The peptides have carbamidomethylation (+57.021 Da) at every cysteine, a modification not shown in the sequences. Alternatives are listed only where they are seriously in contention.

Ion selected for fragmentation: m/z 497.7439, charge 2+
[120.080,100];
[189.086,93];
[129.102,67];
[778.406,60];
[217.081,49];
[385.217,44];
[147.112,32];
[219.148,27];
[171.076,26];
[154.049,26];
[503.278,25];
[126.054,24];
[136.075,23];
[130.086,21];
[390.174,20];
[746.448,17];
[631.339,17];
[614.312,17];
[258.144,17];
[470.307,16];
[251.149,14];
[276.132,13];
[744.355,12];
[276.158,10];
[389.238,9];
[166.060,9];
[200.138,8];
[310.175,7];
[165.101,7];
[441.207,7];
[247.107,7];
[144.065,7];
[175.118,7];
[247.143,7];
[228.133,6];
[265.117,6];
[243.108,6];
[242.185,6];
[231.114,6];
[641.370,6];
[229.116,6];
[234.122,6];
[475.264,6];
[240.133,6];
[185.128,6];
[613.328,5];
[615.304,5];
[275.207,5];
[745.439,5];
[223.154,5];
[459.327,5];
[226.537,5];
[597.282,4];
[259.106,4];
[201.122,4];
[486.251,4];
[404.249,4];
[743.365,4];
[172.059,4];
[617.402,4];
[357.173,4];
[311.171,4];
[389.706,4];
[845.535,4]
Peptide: SEFQNIEK
Est. probability: 0.99
Theoretical neutral mass: 993.4767 Da; Cleavages seen: 6 of 7; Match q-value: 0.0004; Source protein: Outer membrane protein/protective antigen OMA87 (Ferpe_1009, H9UC75); Location: 203-210; Neutral mass: 993.473 Da
Fragment ions: 120.080 = Imm-F, 129.102 = y1-H2O, 130.086 = y1-NH3, 147.112 = y1, 189.086 = a2, 200.138 = NI-CO internal, 217.081 = b2, 228.133 = NI internal, 243.108 = QN internal, 258.144 = y2-H2O, 276.132 = FQ internal, 276.158 = y2, 357.173 = NIE internal, 389.238 = y3, 389.706 = y6 2+, 390.174 = FQN internal, 486.251 = y4-NH3, 503.278 = y4, 613.328 = y5-H2O, 614.312 = y5-NH3, 631.339 = y5, 778.406 = y6

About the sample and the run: Source organism: Fervidobacterium pennivorans DSM 9078. Experimental condition: strain: DSM 9078; genome: CP003260. The protease here was trypsin. The measurements were made on Orbitrap Exploris 480.